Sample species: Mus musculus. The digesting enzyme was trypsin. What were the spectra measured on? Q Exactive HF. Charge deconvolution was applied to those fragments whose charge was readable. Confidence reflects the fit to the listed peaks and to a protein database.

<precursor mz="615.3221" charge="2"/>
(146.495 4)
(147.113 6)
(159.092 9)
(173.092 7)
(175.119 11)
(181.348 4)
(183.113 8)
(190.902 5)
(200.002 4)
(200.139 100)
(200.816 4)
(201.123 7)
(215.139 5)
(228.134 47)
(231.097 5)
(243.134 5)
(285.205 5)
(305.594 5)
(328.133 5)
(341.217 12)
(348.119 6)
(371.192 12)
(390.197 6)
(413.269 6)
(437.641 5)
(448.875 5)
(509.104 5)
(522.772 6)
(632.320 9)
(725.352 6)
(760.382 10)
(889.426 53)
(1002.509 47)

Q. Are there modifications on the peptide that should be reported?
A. No, nothing to report.

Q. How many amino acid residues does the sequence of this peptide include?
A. The peptide has 10 residues.

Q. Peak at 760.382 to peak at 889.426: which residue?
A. The residue mass of glutamate (E) is 129.043, which matches the gap of 129.044.

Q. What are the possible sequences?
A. NLIEQLEQDK
How sure: 0.99
Other contenders: none

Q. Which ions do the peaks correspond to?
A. 147.113 -> y1+; 200.139 -> a2+; 215.139 -> IE-CO internal; 228.134 -> b2+; 243.134 -> IE internal; 341.217 -> b3+; 371.192 -> IEQ internal; 390.197 -> y3+; 632.320 -> y5+; 760.382 -> y6+; 889.426 -> y7+; 1002.509 -> y8+

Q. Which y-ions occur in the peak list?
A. y1, y3, y5, y6, y7 and y8.